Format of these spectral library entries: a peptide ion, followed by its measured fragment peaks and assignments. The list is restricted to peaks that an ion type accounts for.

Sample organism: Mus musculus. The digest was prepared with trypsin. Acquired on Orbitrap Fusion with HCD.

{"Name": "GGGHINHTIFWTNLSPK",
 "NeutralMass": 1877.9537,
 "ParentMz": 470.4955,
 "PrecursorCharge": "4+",
 "data": {"110.0715": [99, "imm H"], "120.0808": [425, "imm F"], "129.1022": [163, "y1-H2O"], "130.0847": [95, "y1-NH3"], "147.1129": [198, "y1"], "157.0968": [75, "y3-H2O++"], "159.0915": [812, "imm W"], "185.0912": [62, "int(SP)"], "226.1548": [190, "y2-H2O"], "228.1336": [69, "int(IN)"], "244.1654": [999, "y2"], "281.1364": [75, "a4"], "309.1301": [128, "b4"], "331.1973": [484, "y3"], "337.1612": [183, "b7++"], "378.6798": [477, "b8-H2O++"], "387.6855": [678, "b8++"], "422.2144": [189, "b5"], "426.2711": [82, "y4-H2O"], "435.2224": [256, "b9-H2O++"], "444.2263": [273, "b9++"], "444.2837": [182, "y4"], "508.7556": [54, "b10-H2O++"], "517.7617": [230, "b10++"], "536.2546": [105, "b6"], "541.2988": [235, "y5-NH3"], "558.3252": [350, "y5"], "642.3430": [140, "y6-NH3"], "645.3176": [66, "a7"], "652.3214": [54, "b12-H2O++"], "659.3743": [137, "y6"], "673.3179": [182, "b7"], "756.3547": [151, "b8-H2O"], "774.3643": [238, "b8"], "845.4490": [77, "y7"], "869.4391": [125, "b9-H2O"], "887.4485": [260, "b9"], "1034.5172": [182, "b10"]}}
Certainty: 99%

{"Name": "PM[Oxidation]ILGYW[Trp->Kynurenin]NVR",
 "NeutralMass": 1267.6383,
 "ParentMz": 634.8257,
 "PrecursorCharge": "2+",
 "data": {"136.0756": [35, "imm Y"], "175.1185": [103, "y1"], "181.0969": [232, "b2-CH4SO"], "199.1799": [133, "int(IL-CO)"], "227.1751": [60, "int(IL)"], "233.1316": [93, "int(M[Oxidation]I-CO)"], "245.0954": [766, "b2"], "261.1264": [46, "int(M[Oxidation]I)"], "274.1884": [42, "y2"], "294.1806": [66, "b3-CH4SO"], "330.1854": [51, "a3"], "358.1798": [217, "b3"], "371.2036": [36, "y3-NH3"], "388.2269": [46, "y3"], "443.2676": [34, "a4"], "471.2632": [36, "b4"], "561.2740": [69, "y4-NH3"], "578.3039": [89, "y4"], "602.8263": [129, "precursor-CH4SO++"], "741.3618": [140, "y5"], "798.3897": [911, "y6"], "911.4733": [956, "y7"], "1024.5570": [999, "y8"], "1107.5948": [310, "y9-CH4SO"], "1171.5874": [90, "y9"]}}
Certainty: 90%

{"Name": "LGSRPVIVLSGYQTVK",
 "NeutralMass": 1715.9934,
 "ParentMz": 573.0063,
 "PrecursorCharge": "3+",
 "data": {"129.1016": [43, "y1-H2O"], "136.0755": [85, "imm Y"], "147.1128": [86, "y1"], "185.1649": [75, "int(VI-CO)"], "213.1593": [49, "int(VI)"], "305.6869": [51, "b6++"], "310.2113": [52, "int(PVI)"], "347.2278": [110, "y3"], "362.2301": [61, "b7++"], "411.7629": [44, "b8++"], "475.2865": [63, "y4"], "582.3745": [92, "a6"], "610.3670": [429, "b6"], "638.3536": [102, "y5"], "695.3701": [240, "y6"], "723.4519": [999, "b7"], "764.3980": [60, "y7-H2O"], "782.4041": [834, "y7"], "794.5283": [269, "a8"], "822.5203": [926, "b8"], "877.4792": [52, "y8-H2O"], "895.4888": [431, "y8"], "935.6080": [87, "b9"], "994.5548": [116, "y9"]}}
Certainty: 99%

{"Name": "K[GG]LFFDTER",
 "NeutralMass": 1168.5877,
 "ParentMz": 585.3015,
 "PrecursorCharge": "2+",
 "data": {"120.0808": [53, "imm F"], "175.1189": [84, "y1"], "287.1363": [14, "y2-NH3"], "304.1606": [16, "y2"], "328.2340": [138, "a2"], "339.2004": [14, "b2-NH3"], "356.2296": [47, "b2"], "405.2089": [140, "y3"], "475.3006": [14, "a3"], "503.2116": [15, "y4-NH3"], "503.2971": [53, "b3"], "520.2362": [83, "y4"], "667.3049": [247, "y5"], "796.3676": [20, "y6-H2O"], "797.3472": [29, "y6-NH3"], "814.3731": [999, "y6"], "848.4349": [36, "b6-H2O"], "849.4219": [26, "b6-NH3"], "927.4567": [323, "y7"]}}
Certainty: 99%